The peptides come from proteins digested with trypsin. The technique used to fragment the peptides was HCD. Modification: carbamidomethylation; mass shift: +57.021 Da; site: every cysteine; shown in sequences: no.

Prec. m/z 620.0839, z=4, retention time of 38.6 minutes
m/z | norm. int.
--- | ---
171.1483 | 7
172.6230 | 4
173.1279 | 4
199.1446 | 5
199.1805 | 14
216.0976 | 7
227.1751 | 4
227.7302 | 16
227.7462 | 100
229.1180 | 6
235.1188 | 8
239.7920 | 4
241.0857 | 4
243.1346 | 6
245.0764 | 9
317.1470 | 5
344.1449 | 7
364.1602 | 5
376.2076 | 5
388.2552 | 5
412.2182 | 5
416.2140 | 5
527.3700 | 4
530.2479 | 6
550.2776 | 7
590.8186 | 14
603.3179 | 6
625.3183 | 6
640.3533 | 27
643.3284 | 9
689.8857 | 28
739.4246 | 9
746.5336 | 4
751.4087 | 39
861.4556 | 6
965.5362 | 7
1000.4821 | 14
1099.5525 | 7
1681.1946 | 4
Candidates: {"LIEESAIDEVVVTNTIPHEIQK": 0.90}
Formula: C109H181N27O38 | Calculated mass: 2476.3061 Da | Mass error: +0.2 ppm | Matched intensity: 61% | Measured neutral mass: 2476.306 Da
Interpreted peaks: y6 751.41, y12++ 689.89, y11++ 640.35, b9 1000.48, y10++ 590.82, a2 199.18, y13++ 739.42, b6 643.33, int(DE) 245.08, int(PH) 235.12, int(VV-CO) 171.15, int(TN) 216.10, int(DEV) 344.14, y8 965.54, b10 1099.55, int(ID) 229.12, y15++ 861.46, int(IE) 243.13, b6-H2O 625.32, int(TNT) 317.15, int(PHE) 364.16, int(VTNT) 416.21, int(VV) 199.14, y6++ 376.21, y3 388.26, b2 227.18